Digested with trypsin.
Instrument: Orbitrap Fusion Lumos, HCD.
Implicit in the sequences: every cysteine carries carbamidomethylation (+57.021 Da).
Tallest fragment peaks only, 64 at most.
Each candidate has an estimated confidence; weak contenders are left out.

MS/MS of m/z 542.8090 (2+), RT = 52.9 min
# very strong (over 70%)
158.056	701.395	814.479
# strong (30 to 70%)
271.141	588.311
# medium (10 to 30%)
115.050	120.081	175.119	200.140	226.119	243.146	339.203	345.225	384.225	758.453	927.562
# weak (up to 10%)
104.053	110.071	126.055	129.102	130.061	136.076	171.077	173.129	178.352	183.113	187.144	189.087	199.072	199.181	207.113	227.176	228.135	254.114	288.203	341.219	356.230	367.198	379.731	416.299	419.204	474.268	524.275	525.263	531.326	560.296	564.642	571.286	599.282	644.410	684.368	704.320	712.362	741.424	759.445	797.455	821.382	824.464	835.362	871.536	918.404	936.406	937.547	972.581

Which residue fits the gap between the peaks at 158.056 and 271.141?
gap=113.085; residue=leucine or isoleucine (L/I); residue mass=113.084

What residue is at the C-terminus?
Residue: arginine (R).

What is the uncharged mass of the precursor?
It is 1083.603 Da, since (m/z − 1.00728) × 2 gives that value.

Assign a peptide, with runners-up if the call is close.
[Carbamyl]-NILLNEGIR
Confidence: highly likely, 85%
Lower-ranked matches: none of these, less likely, 15%

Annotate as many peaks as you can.
130.061 is a1; 158.056 is b1; 175.119 is y1; 199.181 is internal-IL-CO; 200.140 is internal-LN-CO; 227.176 is internal-IL; 228.135 is internal-LN; 243.146 is a2; 254.114 is b2-NH3; 271.141 is b2; 288.203 is y2; 341.219 is internal-LLN; 345.225 is y3; 356.230 is a3; 367.198 is b3-NH3; 384.225 is b3; 474.268 is y4; 571.286 is y5-NH3; 588.311 is y5; 684.368 is y6-NH3; 701.395 is y6; 797.455 is y7-NH3; 814.479 is y7; 927.562 is y8

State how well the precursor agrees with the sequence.
By calculation the m/z is 542.8091, which means an error of -0.2 ppm.

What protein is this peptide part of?
Photosystem II D2 protein (psbD, P56761), residues 319 to 327.

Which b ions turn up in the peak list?
b1, b2 and b3.

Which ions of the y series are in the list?
y1, y2, y3, y4, y5, y6, y7 and y8.